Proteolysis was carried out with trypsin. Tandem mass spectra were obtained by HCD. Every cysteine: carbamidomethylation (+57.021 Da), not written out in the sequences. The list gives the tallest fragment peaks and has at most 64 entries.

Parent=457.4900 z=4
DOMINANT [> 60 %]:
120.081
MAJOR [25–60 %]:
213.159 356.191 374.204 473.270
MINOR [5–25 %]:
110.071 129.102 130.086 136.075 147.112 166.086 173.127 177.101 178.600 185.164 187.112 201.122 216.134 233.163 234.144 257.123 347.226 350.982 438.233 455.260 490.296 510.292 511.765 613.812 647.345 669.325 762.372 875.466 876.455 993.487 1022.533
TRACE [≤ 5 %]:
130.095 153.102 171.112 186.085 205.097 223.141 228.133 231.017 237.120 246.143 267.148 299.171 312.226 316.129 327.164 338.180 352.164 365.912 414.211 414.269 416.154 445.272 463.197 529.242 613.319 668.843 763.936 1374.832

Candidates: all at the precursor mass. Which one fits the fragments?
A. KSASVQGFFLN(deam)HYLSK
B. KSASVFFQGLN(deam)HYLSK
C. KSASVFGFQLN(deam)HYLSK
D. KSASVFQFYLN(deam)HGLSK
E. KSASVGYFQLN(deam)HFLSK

KSASVQGFFLN(deam)HYLSK, choice A.

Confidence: almost certain, 99%
Marked peaks:
120.081 F immonium
356.191 b4-H2O
473.270 b5
374.204 b4
511.765 y8(2+)
129.102 y1-H2O
762.372 y6
177.101 internal GF-CO
234.144 y2
875.466 y7
669.325 y11-NH3(2+)
613.812 y10(2+)
438.233 y7(2+)
647.345 y5
1022.533 y8
455.260 b5-H2O
201.122 internal LS
136.075 Y immonium
216.134 b2
130.086 y1-NH3
147.112 y1
178.600 b4-H2O(2+)
347.226 y3
110.071 H immonium
173.127 internal LS-CO
510.292 y4
668.843 y11-H2O(2+)
205.097 internal GF
228.133 b5-H2O(2+)
352.164 internal GFF
529.242 internal LN(deam)HY
186.085 internal QG
414.211 internal HYL
416.154 internal N(deam)HY